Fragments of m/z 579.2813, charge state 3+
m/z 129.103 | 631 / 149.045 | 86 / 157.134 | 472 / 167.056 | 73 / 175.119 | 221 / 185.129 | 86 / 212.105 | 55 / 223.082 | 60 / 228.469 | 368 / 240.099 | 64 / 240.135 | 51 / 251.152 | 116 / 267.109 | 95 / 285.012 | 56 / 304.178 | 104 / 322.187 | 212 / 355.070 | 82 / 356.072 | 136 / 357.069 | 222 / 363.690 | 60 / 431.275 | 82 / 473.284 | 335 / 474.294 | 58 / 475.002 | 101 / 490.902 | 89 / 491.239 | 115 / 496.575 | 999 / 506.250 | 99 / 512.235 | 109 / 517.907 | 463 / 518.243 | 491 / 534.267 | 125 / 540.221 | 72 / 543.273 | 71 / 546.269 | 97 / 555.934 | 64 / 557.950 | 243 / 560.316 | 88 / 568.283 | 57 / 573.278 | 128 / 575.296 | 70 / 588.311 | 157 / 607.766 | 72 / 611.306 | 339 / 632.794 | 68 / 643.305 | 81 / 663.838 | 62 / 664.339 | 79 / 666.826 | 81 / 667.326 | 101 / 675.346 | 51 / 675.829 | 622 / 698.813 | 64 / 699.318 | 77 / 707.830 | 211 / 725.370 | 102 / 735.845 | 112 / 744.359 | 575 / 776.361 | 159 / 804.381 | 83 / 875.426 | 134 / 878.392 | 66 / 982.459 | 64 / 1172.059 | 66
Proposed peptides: {"ALHEM[Oxidation]REQHDAQVR": "high"}
Mods: oxidation on M5 | Error: +0.0 ppm | Share of listed intensity explained: 49% | Bond coverage: 7 of 13 | Protein: Lamin-B1 (LMNB1, P20700) | Taxon: Homo sapiens | Order taken from the database: A1-L2, M5-Q8, A11-V13
Annotated peaks:
m/z 129.103 | 631 unassigned / 149.045 | 86 unassigned / 157.134 | 472 a2 / 167.056 | 73 unassigned / 175.119 | 221 y1 / 185.129 | 86 b2 / 212.105 | 55 unassigned / 223.082 | 60 unassigned / 228.469 | 368 unassigned / 240.099 | 64 unassigned / 240.135 | 51 unassigned / 251.152 | 116 unassigned / 267.109 | 95 unassigned / 285.012 | 56 unassigned / 304.178 | 104 b3-H2O / 322.187 | 212 b3 / 355.070 | 82 unassigned / 356.072 | 136 unassigned / 357.069 | 222 unassigned / 363.690 | 60 unassigned / 431.275 | 82 unassigned / 473.284 | 335 y4 / 474.294 | 58 unassigned / 475.002 | 101 unassigned / 490.902 | 89 unassigned / 491.239 | 115 unassigned / 496.575 | 999 unassigned / 506.250 | 99 unassigned / 512.235 | 109 unassigned / 517.907 | 463 y12+++ / 518.243 | 491 y12+++ isotope / 534.267 | 125 b5-CH4SO / 540.221 | 72 unassigned / 543.273 | 71 unassigned / 546.269 | 97 unassigned / 555.934 | 64 unassigned / 557.950 | 243 parent-CH4SO+++ / 560.316 | 88 unassigned / 568.283 | 57 unassigned / 573.278 | 128 parent-H2O+++ / 575.296 | 70 unassigned / 588.311 | 157 y5 / 607.766 | 72 unassigned / 611.306 | 339 y10-CH4SO++ / 632.794 | 68 unassigned / 643.305 | 81 y10++ / 663.838 | 62 unassigned / 664.339 | 79 unassigned / 666.826 | 81 unassigned / 667.326 | 101 unassigned / 675.346 | 51 unassigned / 675.829 | 622 y11-CH4SO++ / 698.813 | 64 unassigned / 699.318 | 77 y11-NH3++ / 707.830 | 211 y11++ / 725.370 | 102 y6 / 735.845 | 112 unassigned / 744.359 | 575 y12-CH4SO++ / 776.361 | 159 y12++ / 804.381 | 83 unassigned / 875.426 | 134 unassigned / 878.392 | 66 unassigned / 982.459 | 64 unassigned / 1172.059 | 66 unassigned

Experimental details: This sample is of Homo sapiens origin. Experimental condition: strain: HEK-293T; material: nuclear extract; extract: mNeonGreen-Trap immunoprecipitation. The protease here was trypsin. The instrument in this experiment was Orbitrap Exploris 480; ions were fragmented by HCD.